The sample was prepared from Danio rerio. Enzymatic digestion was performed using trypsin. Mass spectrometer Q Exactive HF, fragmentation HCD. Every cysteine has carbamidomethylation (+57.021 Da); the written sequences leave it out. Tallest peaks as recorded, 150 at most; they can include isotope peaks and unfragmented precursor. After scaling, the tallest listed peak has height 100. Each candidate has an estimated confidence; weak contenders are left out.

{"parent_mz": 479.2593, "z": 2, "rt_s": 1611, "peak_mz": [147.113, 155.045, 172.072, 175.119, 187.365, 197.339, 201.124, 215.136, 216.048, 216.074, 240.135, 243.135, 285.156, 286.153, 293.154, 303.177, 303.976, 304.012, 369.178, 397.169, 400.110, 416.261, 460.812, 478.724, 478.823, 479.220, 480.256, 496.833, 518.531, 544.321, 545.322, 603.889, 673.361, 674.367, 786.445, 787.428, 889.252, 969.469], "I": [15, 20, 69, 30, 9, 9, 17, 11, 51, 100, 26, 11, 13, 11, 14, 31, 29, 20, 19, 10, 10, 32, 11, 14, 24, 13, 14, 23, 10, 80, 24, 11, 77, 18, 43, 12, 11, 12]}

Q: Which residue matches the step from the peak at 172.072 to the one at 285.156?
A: The gap equals 113.084 and corresponds to leucine or isoleucine (L/I), which has a residue mass of 113.084.

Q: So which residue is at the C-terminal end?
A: It is arginine (R).

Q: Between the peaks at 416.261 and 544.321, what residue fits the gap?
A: Observed difference: 128.060. Matching residue: glutamine (Q). Residue mass: 128.059.

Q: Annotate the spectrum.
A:
ion	m/z
y1 +R	175.12
y2 +Q	303.18
y3 +I	416.26
y4 +Q	544.32
y5 +E	673.36
y6 +L	786.45
b2 +GN	172.07
b3 +L	285.16
y2-17	286.15
b2-17	155.05
b4-17	397.17
internal LE	243.14
y4 iso1	545.32
y5 iso1	674.37

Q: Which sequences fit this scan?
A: GNLEQIQR
Estimated confidence: 0.99
Other candidates: none found

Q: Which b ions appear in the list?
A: b2 and b3.

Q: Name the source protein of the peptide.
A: Protein tweety homolog (ttyh3a, A0A8M3AY88), residues 342 to 349.

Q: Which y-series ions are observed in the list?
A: y1, y2, y3, y4, y5 and y6.

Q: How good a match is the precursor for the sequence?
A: Against the calculated m/z of 479.2592, the error is +0.1 ppm.